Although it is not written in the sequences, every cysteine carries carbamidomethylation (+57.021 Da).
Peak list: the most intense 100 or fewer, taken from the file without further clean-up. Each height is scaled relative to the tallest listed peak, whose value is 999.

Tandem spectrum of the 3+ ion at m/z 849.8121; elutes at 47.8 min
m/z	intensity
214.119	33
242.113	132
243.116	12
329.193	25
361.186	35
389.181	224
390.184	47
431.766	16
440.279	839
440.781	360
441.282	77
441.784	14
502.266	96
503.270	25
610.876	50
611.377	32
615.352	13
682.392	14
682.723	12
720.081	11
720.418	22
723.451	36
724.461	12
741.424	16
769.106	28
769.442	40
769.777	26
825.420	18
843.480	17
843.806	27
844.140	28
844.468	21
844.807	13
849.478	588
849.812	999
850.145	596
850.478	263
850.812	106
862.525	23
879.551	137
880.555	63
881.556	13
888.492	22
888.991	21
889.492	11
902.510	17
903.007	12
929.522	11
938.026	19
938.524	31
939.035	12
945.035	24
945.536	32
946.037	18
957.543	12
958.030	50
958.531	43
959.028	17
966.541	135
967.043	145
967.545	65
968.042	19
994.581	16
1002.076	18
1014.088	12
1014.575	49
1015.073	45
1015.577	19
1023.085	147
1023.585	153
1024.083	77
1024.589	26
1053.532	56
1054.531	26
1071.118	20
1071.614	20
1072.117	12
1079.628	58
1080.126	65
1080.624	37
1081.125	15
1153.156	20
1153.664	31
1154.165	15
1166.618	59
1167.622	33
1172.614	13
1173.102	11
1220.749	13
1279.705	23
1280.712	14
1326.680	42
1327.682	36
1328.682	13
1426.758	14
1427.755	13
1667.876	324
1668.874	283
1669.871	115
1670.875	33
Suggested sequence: [Acetyl]-DVFVIGATNRPDLLDPALLRPGR - 90%
Mods: acetylation on the N-terminus
Molecular formula: C114H187N33O33
Theoretical neutral mass: 2546.3969 Da
Precursor mass error: +6.9 ppm
Cleavages seen: 8 of 22
Protein: Peroxisomal ATPase PEX6 (PEX6, Q13608)
Neutral mass: 2546.414 Da
Identified fragments:
y3: 329.19
y8-NH3²⁺: 431.77
y8²⁺: 440.28
y8²⁺ 13C: 440.78
y8²⁺ 13C2: 441.28
y8²⁺ 13C3: 441.78
y11²⁺: 610.88
y11²⁺ 13C: 611.38
y15-NH3²⁺: 843.48
y8-NH3: 862.53
y8: 879.55
y8 13C: 880.56
y8 13C2: 881.56
y16²⁺: 902.51
y16²⁺ 13C: 903.01
y17-NH3²⁺: 929.52
y17²⁺: 938.03
y17²⁺ 13C: 938.52
y18-H2O²⁺: 957.54
y18-NH3²⁺: 958.03
y18-NH3²⁺ 13C: 958.53
y18-NH3²⁺ 13C2: 959.03
y18²⁺: 966.54
y18²⁺ 13C: 967.04
y18²⁺ 13C2: 967.55
y18²⁺ 13C3: 968.04
y9: 994.58
y19-H2O²⁺: 1014.09
y19-NH3²⁺: 1014.58
y19-NH3²⁺ 13C: 1015.07
y19-NH3²⁺ 13C2: 1015.58
y19²⁺: 1023.09
y19²⁺ 13C: 1023.59
y19²⁺ 13C2: 1024.08
y19²⁺ 13C3: 1024.59
y11: 1220.75

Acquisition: Origin (species): Homo sapiens. Sample conditions: run type: fraction series; strain: Hep3B; material: cells; health: hepatocellular carcinoma; method: Q Exactive, data-dependent LC-MS/MS; fraction: fraction 19. The peptide ions were fragmented by HCD.